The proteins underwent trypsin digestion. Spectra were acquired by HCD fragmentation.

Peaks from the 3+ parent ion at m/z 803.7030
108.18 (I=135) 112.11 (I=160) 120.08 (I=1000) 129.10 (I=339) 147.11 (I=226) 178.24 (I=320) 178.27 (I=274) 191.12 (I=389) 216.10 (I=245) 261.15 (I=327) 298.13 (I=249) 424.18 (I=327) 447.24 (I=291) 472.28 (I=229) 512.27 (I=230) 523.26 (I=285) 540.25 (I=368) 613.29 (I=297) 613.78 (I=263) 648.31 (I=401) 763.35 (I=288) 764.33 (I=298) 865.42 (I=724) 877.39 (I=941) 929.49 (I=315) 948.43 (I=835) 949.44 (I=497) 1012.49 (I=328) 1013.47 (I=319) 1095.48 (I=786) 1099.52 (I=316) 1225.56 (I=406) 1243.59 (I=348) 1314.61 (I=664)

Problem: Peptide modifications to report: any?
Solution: None.

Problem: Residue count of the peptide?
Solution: 22 residues in total.

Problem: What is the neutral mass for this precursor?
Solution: A neutral mass of 2408.087 Da follows from (m/z − 1.00728) × 3.

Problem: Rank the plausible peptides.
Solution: MGLTHPEVFSSGAFANDSNWNK (confidence 99%)

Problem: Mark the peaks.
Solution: immonium F = 120.08, y7 = 877.39, y8 = 948.43, y9 = 1095.48, b8 = 865.42, b13 = 1314.61, b12-H2O = 1225.56, y5 = 648.31, b5 = 540.25, b12 = 1243.59, y1-H2O = 129.10, b9 = 1012.49, y2 = 261.15, b10 = 1099.52, y14-NH3++ = 764.33, b12-H2O++ = 613.29, y3 = 447.24, y6 = 763.35, y1 = 147.11

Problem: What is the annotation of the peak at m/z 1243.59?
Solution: At m/z 1243.59 the ion is b12, which denotes the first 12 residues (MGLTHPEVFSSG), charge 1+.

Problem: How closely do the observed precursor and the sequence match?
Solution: The m/z calculates to 803.7025, so the error is +0.7 ppm.

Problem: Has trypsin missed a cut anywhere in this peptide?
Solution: Count: 0.

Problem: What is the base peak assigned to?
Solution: mz=120.08; ion=immonium F; description=the immonium ion of phenylalanine